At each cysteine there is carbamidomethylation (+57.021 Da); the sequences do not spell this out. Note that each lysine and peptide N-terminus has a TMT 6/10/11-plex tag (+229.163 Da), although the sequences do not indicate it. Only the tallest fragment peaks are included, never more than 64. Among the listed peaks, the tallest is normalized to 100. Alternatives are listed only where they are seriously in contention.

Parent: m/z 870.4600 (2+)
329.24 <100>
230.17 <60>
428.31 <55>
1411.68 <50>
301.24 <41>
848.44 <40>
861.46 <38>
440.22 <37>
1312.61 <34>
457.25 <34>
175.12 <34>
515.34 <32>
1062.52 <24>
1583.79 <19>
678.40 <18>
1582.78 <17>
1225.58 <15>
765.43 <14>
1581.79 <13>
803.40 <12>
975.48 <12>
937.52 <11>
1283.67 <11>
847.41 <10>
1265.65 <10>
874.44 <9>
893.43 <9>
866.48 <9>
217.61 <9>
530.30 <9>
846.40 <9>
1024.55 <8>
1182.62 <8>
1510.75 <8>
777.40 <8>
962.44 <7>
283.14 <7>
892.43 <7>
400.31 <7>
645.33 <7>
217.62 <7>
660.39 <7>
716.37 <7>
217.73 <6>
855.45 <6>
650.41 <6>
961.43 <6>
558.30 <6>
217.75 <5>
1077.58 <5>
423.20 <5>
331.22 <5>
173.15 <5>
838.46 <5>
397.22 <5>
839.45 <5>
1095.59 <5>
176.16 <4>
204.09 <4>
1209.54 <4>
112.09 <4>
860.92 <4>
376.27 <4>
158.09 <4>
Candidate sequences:
1. VVSYSTASASTPGQR (99%)
PTMs: only the fixed ones; Formula: C71[13C]4H123N20[15N]O26; Theoretical neutral mass: 1738.9053 Da; Precursor mass error: +0.1 ppm; Matched intensity: 75%; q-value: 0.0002; Measured neutral mass: 1738.905 Da
Ion assignments:
| m/z | ion |
|---|---|
| 112.09 | Imm-R-NH3 |
| 158.09 | y1-NH3 |
| 175.12 | y1 |
| 230.17 | tag ion |
| 283.14 | int(PGQ) |
| 301.24 | a1 |
| 329.24 | b1 |
| 400.31 | a2 |
| 428.31 | b2 |
| 440.22 | y4-NH3 |
| 457.25 | y4 |
| 515.34 | b3 |
| 558.30 | y5 |
| 645.33 | y6 |
| 650.41 | a4 |
| 660.39 | b4-H2O |
| 678.40 | b4 |
| 716.37 | y7 |
| 765.43 | b5 |
| 803.40 | y8 |
| 861.46 | p-H2O²⁺ |
| 866.48 | b6 |
| 874.44 | y9 |
| 937.52 | b7 |
| 975.48 | y10 |
| 1024.55 | b8 |
| 1062.52 | y11 |
| 1077.58 | b9-H2O |
| 1095.59 | b9 |
| 1182.62 | b10 |
| 1225.58 | y12 |
| 1265.65 | b11-H2O |
| 1283.67 | b11 |
| 1312.61 | y13 |
| 1411.68 | y14 |

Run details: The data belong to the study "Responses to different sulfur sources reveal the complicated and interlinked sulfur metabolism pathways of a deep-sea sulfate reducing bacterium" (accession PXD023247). Taxonomy: Oceanidesulfovibrio marinus. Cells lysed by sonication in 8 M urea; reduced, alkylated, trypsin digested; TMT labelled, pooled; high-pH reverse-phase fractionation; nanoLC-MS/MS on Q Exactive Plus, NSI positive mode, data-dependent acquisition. Conditions of this sample: run type: fraction series; strain: CS1; material: cells. Proteins were digested with trypsin. The spectra come from Q Exactive Plus, and fragmentation was by HCD.